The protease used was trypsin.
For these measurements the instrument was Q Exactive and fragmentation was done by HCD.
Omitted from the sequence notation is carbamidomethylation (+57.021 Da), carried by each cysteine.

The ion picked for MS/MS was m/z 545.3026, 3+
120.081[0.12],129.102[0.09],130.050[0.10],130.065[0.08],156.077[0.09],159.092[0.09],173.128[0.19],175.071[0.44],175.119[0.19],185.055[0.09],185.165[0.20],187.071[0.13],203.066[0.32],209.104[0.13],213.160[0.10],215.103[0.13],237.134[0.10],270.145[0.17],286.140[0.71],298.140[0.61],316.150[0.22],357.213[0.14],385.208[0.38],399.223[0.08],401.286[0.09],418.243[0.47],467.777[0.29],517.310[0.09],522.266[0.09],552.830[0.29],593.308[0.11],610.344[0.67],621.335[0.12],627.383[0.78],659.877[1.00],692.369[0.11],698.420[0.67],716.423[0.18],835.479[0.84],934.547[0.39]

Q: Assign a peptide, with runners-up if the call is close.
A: {"DSIVDAVVHAPELIR": 0.99}

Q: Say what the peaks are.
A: 175.071 a2, 175.119 y1, 185.055 b2-H2O, 185.165 int. IV-CO, 187.071 int. DA, 203.066 b2, 209.104 int. HA, 213.160 int. IV, 215.103 int. VD, 237.134 int. VH, 286.140 int. VDA, 298.140 b3-H2O, 316.150 b3, 385.208 int. VDAV, 399.223 int. IVDA, 401.286 y3, 418.243 y7^2+, 467.777 y8^2+, 517.310 y9^2+, 552.830 y10^2+, 610.344 y11^2+, 627.383 y5, 659.877 y12^2+, 698.420 y6, 716.423 y13^2+, 835.479 y7, 934.547 y8

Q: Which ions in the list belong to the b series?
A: b2 and b3.